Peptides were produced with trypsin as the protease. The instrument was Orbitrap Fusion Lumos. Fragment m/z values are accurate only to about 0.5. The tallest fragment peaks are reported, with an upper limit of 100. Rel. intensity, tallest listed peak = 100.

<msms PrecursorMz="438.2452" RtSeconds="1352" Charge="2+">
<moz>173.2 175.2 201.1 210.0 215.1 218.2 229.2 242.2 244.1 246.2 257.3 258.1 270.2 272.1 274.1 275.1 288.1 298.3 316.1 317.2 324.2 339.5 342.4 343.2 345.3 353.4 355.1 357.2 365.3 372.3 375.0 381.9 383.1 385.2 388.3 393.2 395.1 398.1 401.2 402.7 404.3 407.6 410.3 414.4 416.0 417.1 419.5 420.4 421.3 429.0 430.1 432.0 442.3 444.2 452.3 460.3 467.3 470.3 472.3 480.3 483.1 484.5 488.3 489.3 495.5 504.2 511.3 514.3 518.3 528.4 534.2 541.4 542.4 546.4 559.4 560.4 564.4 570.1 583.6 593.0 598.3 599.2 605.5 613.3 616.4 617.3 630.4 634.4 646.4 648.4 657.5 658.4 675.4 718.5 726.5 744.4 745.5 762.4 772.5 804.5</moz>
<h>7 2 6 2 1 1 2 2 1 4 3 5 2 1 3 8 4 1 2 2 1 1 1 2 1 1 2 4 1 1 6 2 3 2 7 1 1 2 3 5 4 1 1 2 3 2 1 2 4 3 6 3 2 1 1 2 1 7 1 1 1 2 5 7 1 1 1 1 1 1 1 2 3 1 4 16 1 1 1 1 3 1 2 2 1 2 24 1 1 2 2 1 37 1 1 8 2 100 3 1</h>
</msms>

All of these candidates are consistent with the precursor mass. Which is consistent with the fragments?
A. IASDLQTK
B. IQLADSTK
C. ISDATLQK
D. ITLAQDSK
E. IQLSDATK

Option C: ISDATLQK. Matching the b and y ions to the spectrum gives 4 for A, 7 for B, 10 for C, 3 for D and 7 for E.

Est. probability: 99%
Ions assigned: 275.1 (y2+), 388.3 (y3+), 489.3 (y4+), 560.4 (y5+), 675.4 (y6+), 762.4 (y7+), 201.1 (b2+), 316.1 (b3+), 488.3 (b5+), 257.3 (y2-H2O+), 258.1 (y2-NH3+), 542.4 (y5-H2O+), 657.5 (y6-H2O+), 744.4 (y7-H2O+), 470.3 (b5-H2O+), 173.2 (a2+), 288.1 (a3+), 460.3 (a5+)